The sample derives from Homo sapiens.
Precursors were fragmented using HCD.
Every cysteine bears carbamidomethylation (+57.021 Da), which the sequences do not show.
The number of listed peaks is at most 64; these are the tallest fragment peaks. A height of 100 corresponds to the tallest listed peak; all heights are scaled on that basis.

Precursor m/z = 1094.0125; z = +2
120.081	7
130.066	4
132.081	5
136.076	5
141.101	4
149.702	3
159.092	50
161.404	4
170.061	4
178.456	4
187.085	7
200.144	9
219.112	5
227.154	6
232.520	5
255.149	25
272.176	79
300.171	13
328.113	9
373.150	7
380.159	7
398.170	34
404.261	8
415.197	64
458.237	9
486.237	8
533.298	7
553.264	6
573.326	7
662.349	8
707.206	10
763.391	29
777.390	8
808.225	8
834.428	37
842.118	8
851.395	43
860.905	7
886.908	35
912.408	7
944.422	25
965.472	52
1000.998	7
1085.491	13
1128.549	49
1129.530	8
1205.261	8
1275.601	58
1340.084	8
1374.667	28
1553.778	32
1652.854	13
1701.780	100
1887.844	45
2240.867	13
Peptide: WIDAPDDVFYMATEETRK
Certainty: 0.99
Also possible: -
Modified residues: none; Elemental formula: C98H143N23O32S; Error: +5.2 ppm; Protein match: Metastasis-associated protein MTA1 (MTA1, Q13330); Protein positions: 650-667; Taxon: Homo sapiens; Measured neutral mass: 2186.010 Da; Order taken from the database: W1-I2, P5-D7, T16-K18
Fragment matches: 1701.780 (y14) | 272.176 (a2) | 415.197 (b3) | 1275.601 (y10) | 965.472 (y8) | 159.092 (imm. W) | 1128.549 (y9) | 1887.844 (y16) | 851.395 (y14++) | 834.428 (y7) | 886.908 (y15++) | 763.391 (y6) | 1374.667 (y11) | 944.422 (y16++) | 300.171 (b2) | 1085.491 (precursor-NH3++) | 458.237 (a4) | 328.113 (internal PDD) | 404.261 (y3) | 662.349 (y5) | 486.237 (b4) | 912.408 (b8) | 120.081 (imm. F) | 533.298 (y4) | 136.076 (imm. Y)